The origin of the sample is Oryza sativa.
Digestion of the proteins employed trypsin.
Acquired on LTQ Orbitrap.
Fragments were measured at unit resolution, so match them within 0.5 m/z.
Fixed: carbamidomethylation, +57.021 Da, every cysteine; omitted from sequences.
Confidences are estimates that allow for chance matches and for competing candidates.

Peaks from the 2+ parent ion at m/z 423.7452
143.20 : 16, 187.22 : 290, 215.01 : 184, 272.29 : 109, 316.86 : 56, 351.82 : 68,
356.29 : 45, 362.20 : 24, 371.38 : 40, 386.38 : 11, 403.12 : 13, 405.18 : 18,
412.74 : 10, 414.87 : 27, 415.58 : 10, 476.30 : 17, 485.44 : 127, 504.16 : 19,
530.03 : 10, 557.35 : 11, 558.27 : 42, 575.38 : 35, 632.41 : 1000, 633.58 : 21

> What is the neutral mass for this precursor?
845.476 Da, calculated as (m/z − 1.00728) × 2.

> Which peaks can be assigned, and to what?
272.29 -> y2; 371.38 -> y3; 485.44 -> y4; 632.41 -> y5; 316.86 -> y5^2+; 215.01 -> b2; 362.20 -> b3; 575.38 -> b5; 558.27 -> b5-NH3; 187.22 -> a2; 414.87 -> prec-H2O^2+; 633.58 -> y5 isotope

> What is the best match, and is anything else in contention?
TLFNVPR
Confidence: 98%

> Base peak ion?
Assignment for m/z 632.41: y5, i.e. the last 5 residues (FNVPR), charge 1+.

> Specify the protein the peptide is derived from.
HUPF2 (B1250G12.14, Q6H470), residues 508 to 514 (not unique: other genes encoding it, 1).

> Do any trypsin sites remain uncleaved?
It has none.